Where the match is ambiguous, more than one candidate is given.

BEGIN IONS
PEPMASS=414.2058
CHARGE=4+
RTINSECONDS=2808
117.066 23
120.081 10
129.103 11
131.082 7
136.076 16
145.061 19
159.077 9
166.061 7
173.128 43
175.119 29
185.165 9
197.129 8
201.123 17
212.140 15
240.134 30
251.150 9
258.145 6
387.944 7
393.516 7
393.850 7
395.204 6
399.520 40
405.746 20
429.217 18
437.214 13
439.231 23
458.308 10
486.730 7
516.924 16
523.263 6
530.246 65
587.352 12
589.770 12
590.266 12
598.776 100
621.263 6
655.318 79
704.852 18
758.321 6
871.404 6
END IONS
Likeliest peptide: SGTVIHSDRFDTYR
Est. probability: 0.99
PTMs: none
Formula: C71H108N22O24
Calculated mass: 1652.7907 Da
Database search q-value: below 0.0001
Taxon: Homo sapiens
Residues the ladder does not order: S1-G2, R9-D11, T12-Y13
Ions assigned:
117.066: a2+
120.081: immonium F
131.082: GT-CO internal
136.076: immonium Y
145.061: b2+
159.077: GT internal
173.128: TV-CO internal
175.119: y1+
201.123: TV internal
240.134: GTV-H2O internal
251.150: IH internal
258.145: GTV internal
399.520: y9+++
429.217: y6++
437.214: y10+++
439.231: y3+
486.730: y7++
530.246: y8++
589.770: y9-H2O++
590.266: y9-NH3++
598.776: y9++
655.318: y10++
704.852: y11++

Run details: The origin of the sample is Homo sapiens. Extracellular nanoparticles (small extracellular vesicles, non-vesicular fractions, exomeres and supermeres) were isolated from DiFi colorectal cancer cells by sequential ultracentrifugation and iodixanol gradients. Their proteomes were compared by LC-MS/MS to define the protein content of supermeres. The protease used was trypsin. The fragmentation method was HCD, and the measurements were made on Q Exactive Plus.